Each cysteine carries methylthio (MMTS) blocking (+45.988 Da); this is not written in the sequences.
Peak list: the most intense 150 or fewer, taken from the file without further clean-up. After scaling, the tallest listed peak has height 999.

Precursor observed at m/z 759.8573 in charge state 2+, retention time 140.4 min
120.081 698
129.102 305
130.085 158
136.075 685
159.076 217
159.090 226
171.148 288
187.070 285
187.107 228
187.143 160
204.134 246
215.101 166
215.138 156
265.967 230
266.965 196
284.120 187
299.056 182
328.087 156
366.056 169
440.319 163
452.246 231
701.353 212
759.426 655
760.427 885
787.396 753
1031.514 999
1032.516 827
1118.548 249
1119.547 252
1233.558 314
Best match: ADVDSPFSFTTFGK, probability 99%
PTMs: none; Calculated mass: 1517.7038 Da; Mass error: -2.5 ppm; Matched intensity: 57%
Fragment matches: 120.081 imm. F | 129.102 y1-H2O | 130.085 y1-NH3 | 159.076 a2 | 187.070 b2 | 187.107 y2-NH3 | 204.134 y2 | 215.101 int. DV | 452.246 y4 | 787.396 y7 | 1031.514 y9 | 1032.516 y9 13C | 1118.548 y10 | 1119.547 y10 13C | 1233.558 y11

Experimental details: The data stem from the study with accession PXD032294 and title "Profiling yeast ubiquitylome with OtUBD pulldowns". Derived from Saccharomyces cerevisiae. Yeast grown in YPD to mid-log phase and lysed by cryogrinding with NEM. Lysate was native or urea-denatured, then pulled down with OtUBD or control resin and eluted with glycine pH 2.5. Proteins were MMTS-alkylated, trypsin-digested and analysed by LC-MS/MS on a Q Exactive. Peptides were produced with trypsin as the protease. Measured on Q Exactive.